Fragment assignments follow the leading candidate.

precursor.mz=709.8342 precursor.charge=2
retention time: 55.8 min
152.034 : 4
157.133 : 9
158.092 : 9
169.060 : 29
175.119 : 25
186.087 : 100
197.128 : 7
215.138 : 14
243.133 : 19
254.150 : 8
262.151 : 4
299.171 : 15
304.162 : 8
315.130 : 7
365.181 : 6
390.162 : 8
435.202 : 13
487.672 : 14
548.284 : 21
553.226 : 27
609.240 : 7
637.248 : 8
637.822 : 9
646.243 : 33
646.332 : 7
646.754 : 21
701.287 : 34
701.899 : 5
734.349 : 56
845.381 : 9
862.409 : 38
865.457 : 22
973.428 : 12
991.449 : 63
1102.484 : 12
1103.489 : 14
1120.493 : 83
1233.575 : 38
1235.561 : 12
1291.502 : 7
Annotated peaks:
a2	158.09
b2-NH3	169.06
y1	175.12
b2	186.09
int(IE-CO)	215.14
int(IE)	243.13
b3	299.17
y2	304.16
int(EQG)	315.13
y3	435.20
y4	548.28
y6	734.35
y7-NH3	845.38
y7	862.41
y8	991.45
y9-H2O	1102.48
y9-H2O 13C	1103.49
y9	1120.49
y10	1233.58
Best hit: GQIEEQGELMER
Confidence: high
Theoretical neutral mass: 1417.6507 Da | Precursor error: +2.2 ppm | Intensity explained: 68% | Cleavages seen: 9 of 11

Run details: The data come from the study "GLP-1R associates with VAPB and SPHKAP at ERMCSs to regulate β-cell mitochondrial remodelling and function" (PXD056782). This one is from Rattus norvegicus. Experimental condition: material: beta cell line (insulinoma cells); extract: anti-FLAG co-immunoprecipitate, on-bead tryptic digest. Digestion of the proteins employed trypsin. The measurements used Q Exactive as the mass spectrometer and HCD for fragmentation.